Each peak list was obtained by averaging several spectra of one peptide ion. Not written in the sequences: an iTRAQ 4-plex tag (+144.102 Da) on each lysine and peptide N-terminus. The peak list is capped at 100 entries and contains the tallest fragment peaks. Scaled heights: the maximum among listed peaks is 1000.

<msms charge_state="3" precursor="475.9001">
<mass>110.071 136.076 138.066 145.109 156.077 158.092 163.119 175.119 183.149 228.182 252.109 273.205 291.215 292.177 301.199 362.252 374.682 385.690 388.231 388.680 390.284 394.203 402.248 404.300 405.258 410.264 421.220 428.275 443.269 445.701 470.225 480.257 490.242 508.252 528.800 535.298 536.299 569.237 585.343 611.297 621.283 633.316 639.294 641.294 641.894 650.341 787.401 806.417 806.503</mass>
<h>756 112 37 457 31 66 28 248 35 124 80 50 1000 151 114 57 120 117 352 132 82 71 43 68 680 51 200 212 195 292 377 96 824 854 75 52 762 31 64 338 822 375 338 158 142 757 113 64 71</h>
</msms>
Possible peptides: {"FESMHNMNK": "99%"}
Modifications: only the fixed ones
Molecular formula: C55[13C]6H96N16[15N]2O17S2
Calculated mass: 1424.6784 Da
Explained intensity: 81%
Bonds covered: 8 of 8
Annotated peaks: 110.071 is H immonium | 145.109 is tag ion | 252.109 is int(HN) | 273.205 is y1-H2O | 291.215 is y1 | 292.177 is b1 | 385.690 is y5-NH3++ | 388.231 is y2-NH3 | 388.680 is b5++ | 394.203 is y5++ | 405.258 is y2 | 421.220 is b2 | 445.701 is b6++ | 470.225 is precursor-NH3+++ | 480.257 is a3 | 490.242 is b3-H2O | 508.252 is b3 | 536.299 is y3 | 611.297 is a4 | 621.283 is b4-H2O | 633.316 is y4-NH3 | 639.294 is b4 | 650.341 is y4 | 787.401 is y5

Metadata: The sample was sourced from Plasmodium falciparum. How were the ions fragmented? By HCD.